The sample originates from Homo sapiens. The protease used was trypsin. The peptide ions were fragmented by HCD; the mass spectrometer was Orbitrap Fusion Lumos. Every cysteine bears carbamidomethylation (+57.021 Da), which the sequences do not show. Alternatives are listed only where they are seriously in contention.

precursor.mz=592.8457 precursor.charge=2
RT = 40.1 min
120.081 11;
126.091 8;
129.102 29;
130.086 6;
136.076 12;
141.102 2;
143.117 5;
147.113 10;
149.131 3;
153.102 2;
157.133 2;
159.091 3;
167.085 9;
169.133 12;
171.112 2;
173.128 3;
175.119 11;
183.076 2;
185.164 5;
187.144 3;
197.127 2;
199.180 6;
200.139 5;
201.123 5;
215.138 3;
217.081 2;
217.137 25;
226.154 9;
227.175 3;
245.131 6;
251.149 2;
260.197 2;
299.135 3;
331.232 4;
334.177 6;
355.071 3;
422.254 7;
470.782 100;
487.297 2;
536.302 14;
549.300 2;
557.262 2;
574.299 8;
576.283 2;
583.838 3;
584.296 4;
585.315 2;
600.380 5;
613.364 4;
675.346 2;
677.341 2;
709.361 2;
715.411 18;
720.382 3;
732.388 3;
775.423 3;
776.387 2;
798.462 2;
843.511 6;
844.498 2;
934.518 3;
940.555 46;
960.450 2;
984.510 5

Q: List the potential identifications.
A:
#1 IMPKDIQLAR - secure, 99%

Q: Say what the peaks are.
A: y1 (175.119) | a2 (217.137) | internal PK (226.154) | b2 (245.131) | y7(2+) (422.254) | y8(2+) (470.782) | y4 (487.297) | y9(2+) (536.302) | precursor-H2O(2+) (583.838) | b5 (585.315) | y5 (600.380) | y6 (715.411) | y7 (843.511) | y8 (940.555)

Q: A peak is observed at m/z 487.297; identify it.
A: m/z 487.297 is assigned as y4, that is, the last 4 residues (QLAR), charge 1+.